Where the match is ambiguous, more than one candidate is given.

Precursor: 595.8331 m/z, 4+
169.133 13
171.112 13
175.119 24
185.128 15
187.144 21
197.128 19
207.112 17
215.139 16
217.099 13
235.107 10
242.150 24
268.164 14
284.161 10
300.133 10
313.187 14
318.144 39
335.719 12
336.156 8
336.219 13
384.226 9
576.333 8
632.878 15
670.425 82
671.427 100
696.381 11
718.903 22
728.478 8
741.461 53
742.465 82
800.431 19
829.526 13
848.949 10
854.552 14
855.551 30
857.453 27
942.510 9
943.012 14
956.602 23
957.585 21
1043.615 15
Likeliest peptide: GAIAALGINYGDLGHQTGK(cam)VVLR (medium, 70%)
Annotated peaks: 175.119 y1, 242.150 b3, 313.187 b4, 384.226 b5, 576.333 y10^2, 632.878 y11^2, 718.903 y13^2, 728.478 y6, 800.431 y14^2, 829.526 y7, 848.949 y15-NH3^2, 857.453 y15^2, 942.510 y17^2, 943.012 y17^2 M+1, 957.585 y8

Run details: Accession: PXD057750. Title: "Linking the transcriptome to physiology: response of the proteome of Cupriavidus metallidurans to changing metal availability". Organism: Cupriavidus metallidurans CH34. Conditions of this sample: medium: Tris-buffered mineral salt medium with sodium gluconate. Digestion protease: trypsin. The mass spectrometer used was Orbitrap Exploris 480, with HCD as the fragmentation method.